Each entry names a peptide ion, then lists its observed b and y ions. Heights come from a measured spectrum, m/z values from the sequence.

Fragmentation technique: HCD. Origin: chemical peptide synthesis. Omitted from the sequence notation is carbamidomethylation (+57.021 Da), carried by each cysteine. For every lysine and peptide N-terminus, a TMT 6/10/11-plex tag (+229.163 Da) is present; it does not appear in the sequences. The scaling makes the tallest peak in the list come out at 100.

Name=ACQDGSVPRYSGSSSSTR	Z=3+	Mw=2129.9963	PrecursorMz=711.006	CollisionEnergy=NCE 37
#mass	abundance	ion
175.119	20	y1
301.207	12	b1
461.238	8	b2
589.297	4	b3
592.786	12	y11²⁺
600.803	8	b9²⁺
681.316	8	y7
704.323	52	b4
714.347	100	y14²⁺
761.345	4	b5
768.348	8	y8
841.394	4	b14²⁺
848.377	20	b6
884.910	4	b15²⁺
915.905	12	y17²⁺
928.426	8	b16²⁺
931.412	16	y9
947.445	12	b7
978.950	12	b17²⁺

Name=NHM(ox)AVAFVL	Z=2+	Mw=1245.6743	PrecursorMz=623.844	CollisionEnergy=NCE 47
#mass	abundance	ion
231.170	3	y2
344.213	23	b1
350.176	100	b4²⁺
399.710	7	b5²⁺
481.272	67	b2
628.307	5	b3
699.345	5	b4
798.413	2	b5

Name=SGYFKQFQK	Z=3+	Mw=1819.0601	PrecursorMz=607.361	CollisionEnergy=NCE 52
#mass	abundance	ion
317.202	69	b1
374.224	100	b2
376.276	73	y1
504.334	25	y2
521.310	8	b5²⁺
537.287	89	b3
585.340	4	b6²⁺
651.403	23	y3
684.355	33	b4
779.461	10	y4

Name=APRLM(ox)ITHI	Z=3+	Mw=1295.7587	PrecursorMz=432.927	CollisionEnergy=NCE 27
#mass	abundance	ion
132.102	22	y1
269.161	11	y2
277.684	3	b3²⁺
301.207	4	b1
370.208	3	y3
407.744	5	b5²⁺
464.286	7	b6²⁺
498.787	2	y8²⁺
514.810	80	b7²⁺
583.339	100	b8²⁺
630.328	2	y5
743.412	1	y6
1028.612	2	b7

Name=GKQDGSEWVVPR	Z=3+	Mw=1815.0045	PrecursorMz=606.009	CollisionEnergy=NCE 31
#mass	abundance	ion
175.119	8	y1
272.172	11	y2
322.728	4	b2²⁺
371.240	4	y3
386.758	3	b3²⁺
444.271	100	b4²⁺
470.309	3	y4
472.782	3	b5²⁺
516.298	6	b6²⁺
580.819	34	b7²⁺
656.388	17	y5
673.859	39	b8²⁺
723.393	44	b9²⁺
765.417	2	y11²⁺
772.927	39	b10²⁺
785.430	3	y6
821.454	11	b11²⁺
872.462	2	y7
929.484	51	y8
1044.511	4	y9
1160.631	2	b7
1172.569	2	y10
1445.779	1	b9

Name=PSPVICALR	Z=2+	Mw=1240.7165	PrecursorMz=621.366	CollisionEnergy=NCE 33
#mass	abundance	ion
175.119	100	y1
288.203	7	y2
359.240	8	y3
414.255	59	b2
519.271	8	y4
610.376	54	b4
632.355	8	y5
723.460	43	b5
828.476	45	y7
883.491	22	b6
915.508	17	y8
954.528	33	b7
1067.612	24	b8

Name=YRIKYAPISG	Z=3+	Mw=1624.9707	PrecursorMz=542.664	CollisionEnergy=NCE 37
#mass	abundance	ion
163.071	57	y2
275.171	8	b2²⁺
373.208	17	y4
393.234	4	b1
510.342	9	b4²⁺
549.335	23	b2
591.874	36	b5²⁺
617.379	4	y9²⁺
627.392	100	b6²⁺
662.419	6	b3
675.919	49	b7²⁺
732.461	28	b8²⁺

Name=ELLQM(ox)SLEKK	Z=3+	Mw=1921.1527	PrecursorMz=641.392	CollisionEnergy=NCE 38
#mass	abundance	ion
359.213	100	b1
367.270	62	y2²⁺
376.276	52	y1
431.792	19	y3²⁺
472.297	76	b2
488.334	59	y4²⁺
531.850	44	y5²⁺
585.381	73	b3
669.397	6	y7²⁺
713.440	35	b4
725.939	4	y8²⁺
733.534	13	y2
773.949	6	b9²⁺
782.481	7	y9²⁺
862.576	11	y3
947.507	2	b6
975.660	3	y4
1062.692	8	y5
1546.891	2	b9